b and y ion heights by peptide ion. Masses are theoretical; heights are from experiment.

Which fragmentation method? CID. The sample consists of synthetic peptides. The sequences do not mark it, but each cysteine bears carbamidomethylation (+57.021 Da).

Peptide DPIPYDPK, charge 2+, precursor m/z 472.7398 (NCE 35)
147.113 10 y1
213.087 50 b2
244.166 769 y2
261.632 20 y4 2+
326.171 539 b3
359.193 10 y3
366.700 110 y6 2+
415.226 20 y7 2+
423.224 10 b4
619.309 999 y5
701.314 839 b6
732.393 50 y6

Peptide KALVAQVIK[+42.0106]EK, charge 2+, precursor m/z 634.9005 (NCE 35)
200.139 10 b2
242.168 10 b5 2+
276.155 60 y2
313.223 50 b3
355.732 10 b7 2+
393.740 80 y6 2+
412.292 290 b4
429.258 20 y7 2+
446.261 360 y3
478.792 10 y8 2+
483.329 180 b5
497.326 30 b9 2+
535.334 30 y9 2+
559.345 230 y4
561.848 70 b10 2+
570.853 100 y10 2+
611.388 110 b6
658.413 180 y5
710.456 110 b7
786.472 310 y6
823.540 190 b8
857.509 999 y7
956.578 430 y8
993.646 180 b9
1069.662 370 y9
1122.688 230 b10
1140.699 569 y10

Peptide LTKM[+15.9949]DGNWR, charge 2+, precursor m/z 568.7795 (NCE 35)
175.119 60 y1
215.139 40 b2
245.638 30 b4 2+
266.635 10 y4 2+
303.152 10 b5 2+
324.148 10 y5 2+
331.663 10 b6 2+
343.234 60 b3
361.198 90 y2
388.684 40 b7 2+
397.666 60 y6 2+
461.714 40 y7 2+
475.241 80 y3
481.724 50 b8 2+
490.269 70 b4
512.237 200 y8 2+
532.263 999 y4
605.296 470 b5
647.290 330 y5
662.318 30 b6
776.361 70 b7
794.325 250 y6
962.440 60 b8

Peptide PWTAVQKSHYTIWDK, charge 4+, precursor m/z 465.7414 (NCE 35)
147.113 103 y1
224.613 10 y3 2+
262.140 72 y2
281.155 41 y4 2+
284.139 247 b2
321.496 21 y7 3+
331.679 21 y5 2+
345.851 124 b9 3+
350.507 21 y8 3+
385.187 124 b3
393.205 82 y9 3+
400.205 196 b10 3+
406.227 72 b7 2+
413.211 216 y6 2+
433.888 453 b11 3+
435.891 72 y10 3+
448.219 700 y3
449.743 237 b8 2+
456.224 803 b4
481.740 62 y7 2+
492.593 31 y12 3+
518.272 999 b9 2+
525.256 144 y8 2+
526.275 546 y13 3+
533.609 93 b13 3+
555.293 216 b5
561.303 546 y4
571.951 669 b14 3+
588.302 669 y14 3+
589.304 505 y9 2+
599.804 113 b10 2+
650.328 93 b11 2+
653.333 175 y10 2+
662.351 546 y5
683.351 62 b6
702.867 82 y11 2+
706.870 103 b12 2+
738.386 82 y12 2+
788.910 62 y13 2+
799.909 62 b13 2+
811.446 31 b7
825.414 93 y6
1049.505 21 y8

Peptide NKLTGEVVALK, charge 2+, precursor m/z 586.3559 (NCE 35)
243.145 40 b2
257.653 30 b5 2+
260.197 60 y2
329.710 20 y6 2+
331.234 80 y3
356.229 320 b3
358.221 30 y7 2+
371.708 50 b7 2+
421.243 30 b8 2+
430.302 80 y4
456.761 50 b9 2+
457.277 180 b4
465.287 30 y9 2+
513.303 20 b10 2+
514.298 40 b5
529.371 539 y5
643.341 100 b6
658.413 60 y6
715.435 300 y7
742.409 100 b7
816.483 999 y8
841.478 160 b8
912.515 100 b9
929.567 200 y9
1025.599 200 b10

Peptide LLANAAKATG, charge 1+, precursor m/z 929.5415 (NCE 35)
376.219 60 y4
447.256 90 y5
483.293 70 b5
518.293 20 y6
554.330 230 b6
632.336 100 y7
682.425 230 b7
703.373 130 y8
753.462 999 b8
816.457 160 y9
854.509 500 b9

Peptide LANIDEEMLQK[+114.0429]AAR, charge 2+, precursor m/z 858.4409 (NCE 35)
246.156 60 y2
299.171 120 b3
317.193 260 y3
412.255 110 b4
466.261 10 y7 2+
527.282 130 b5
530.782 50 y8 2+
559.331 789 y4
595.303 40 y9 2+
652.817 100 y10 2+
656.325 100 b6
687.390 769 y5
700.348 50 b11 2+
709.359 160 y11 2+
735.867 10 b12 2+
766.380 519 y12 2+
771.385 50 b13 2+
785.368 190 b7
800.474 609 y6
801.899 999 y13 2+
916.408 240 b8
931.514 519 y7
1029.492 230 b9
1060.557 340 y8
1157.551 240 b10
1189.599 320 y9
1304.626 509 y10
1399.689 170 b11
1417.710 50 y11
1470.726 150 b12
1541.763 130 b13

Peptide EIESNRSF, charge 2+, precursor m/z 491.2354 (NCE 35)
166.086 428 y1
243.134 143 b2
253.118 619 y2
370.172 619 y6 2+
372.177 95 b3
408.696 190 b7 2+
409.219 904 y3
459.209 190 b4
523.262 380 y4
610.294 999 y5
729.353 48 b6
739.337 571 y6
816.385 95 b7

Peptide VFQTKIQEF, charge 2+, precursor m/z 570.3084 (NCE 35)
166.086 158 y1
247.144 394 b2
295.129 210 y2
359.218 26 b6 2+
375.203 237 b3
423.187 263 y3
447.240 552 y7 2+
476.250 210 b4
487.769 999 b8 2+
520.774 315 y8 2+
536.271 368 y4
604.345 289 b5
664.366 263 y5
717.429 289 b6
765.414 683 y6
845.488 789 b7
893.473 894 y7
974.531 500 b8

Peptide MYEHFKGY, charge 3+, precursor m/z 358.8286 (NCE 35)
182.081 20 y1
257.637 10 y4 2+
281.110 30 b4 2+
295.111 50 b2
326.166 40 y5 2+
390.687 60 y6 2+
472.219 999 y7 2+
514.266 30 y4
651.325 20 y5

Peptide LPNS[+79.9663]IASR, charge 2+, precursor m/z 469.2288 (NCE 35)
175.119 210 y1
211.144 60 b2
262.151 120 y2
307.139 30 y5 2+
325.187 50 b3
333.188 300 y3
364.160 410 y6 2+
412.687 999 y7 2+
446.272 440 y4
492.185 30 b4
605.269 30 b5
613.271 30 y5
676.307 80 b6
727.313 80 y6
763.339 80 b7
824.366 40 y7

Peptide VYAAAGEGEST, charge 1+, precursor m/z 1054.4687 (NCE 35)
405.213 10 b4
476.250 50 b5
522.204 20 y5
533.272 30 b6
579.226 190 y6
650.263 220 y7
662.314 420 b7
719.336 120 b8
721.300 220 y8
792.337 150 y9
848.378 999 b9
935.411 609 b10
955.400 10 y10

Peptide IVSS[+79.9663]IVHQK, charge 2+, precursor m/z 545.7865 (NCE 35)
213.160 450 b2
256.153 30 y4 2+
275.171 140 y2
300.192 100 b3
312.695 90 y5 2+
396.194 60 y6 2+
408.704 50 b7 2+
412.230 390 y3
439.710 669 y7 2+
467.190 100 b4
472.734 100 b8 2+
489.244 390 y8 2+
511.299 360 y4
580.274 30 b5
624.383 180 y5
679.343 80 b6
791.381 100 y6
816.402 190 b7
878.413 999 y7
944.460 140 b8
977.482 40 y8

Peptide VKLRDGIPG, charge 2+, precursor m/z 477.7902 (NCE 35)
173.092 549 y2
228.171 30 b2
343.198 20 y4
391.748 100 b7 2+
428.256 70 y8 2+
440.274 110 b8 2+
497.356 10 b4
612.383 130 b5
614.326 20 y6
727.410 150 y7
782.488 999 b7